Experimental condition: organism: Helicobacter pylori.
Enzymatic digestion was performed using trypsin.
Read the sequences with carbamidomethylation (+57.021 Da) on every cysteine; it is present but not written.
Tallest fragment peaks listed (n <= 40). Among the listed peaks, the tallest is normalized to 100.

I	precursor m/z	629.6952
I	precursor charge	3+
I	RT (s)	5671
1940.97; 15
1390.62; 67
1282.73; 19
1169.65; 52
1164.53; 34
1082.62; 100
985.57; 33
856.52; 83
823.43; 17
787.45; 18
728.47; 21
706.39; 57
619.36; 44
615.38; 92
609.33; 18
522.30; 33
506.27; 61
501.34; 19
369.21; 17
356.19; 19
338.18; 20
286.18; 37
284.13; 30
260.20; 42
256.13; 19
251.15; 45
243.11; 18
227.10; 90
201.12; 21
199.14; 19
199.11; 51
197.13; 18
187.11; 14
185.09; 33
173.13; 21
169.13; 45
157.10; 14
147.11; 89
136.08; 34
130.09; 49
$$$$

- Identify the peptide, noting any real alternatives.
  VPSAIHLSPEGALNGAIIK
Certainty: 0.99

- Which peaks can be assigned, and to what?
  * 147.11 = y1
* 260.20 = y2
* 501.34 = y5
* 615.38 = y6
* 728.47 = y7
* 856.52 = y9
* 985.57 = y10
* 1082.62 = y11
* 1169.65 = y12
* 1282.73 = y13
* 197.13 = b2
* 130.09 = y1-17
* 787.45 = b8-18
* 169.13 = a2
* 157.10 = internal PS-28
* 173.13 = internal LS-28
* 185.09 = internal PS
* 199.11 = internal PE-28
* 201.12 = internal LS
* 227.10 = internal PE
* 243.11 = internal NGA
* 251.15 = internal IH
* 256.13 = internal PSA
* 284.13 = internal PEG
* 338.18 = internal HLS
* 356.19 = internal GALN
* 369.21 = internal PSAI
* 506.27 = internal PSAIH
* 619.36 = internal PSAIHL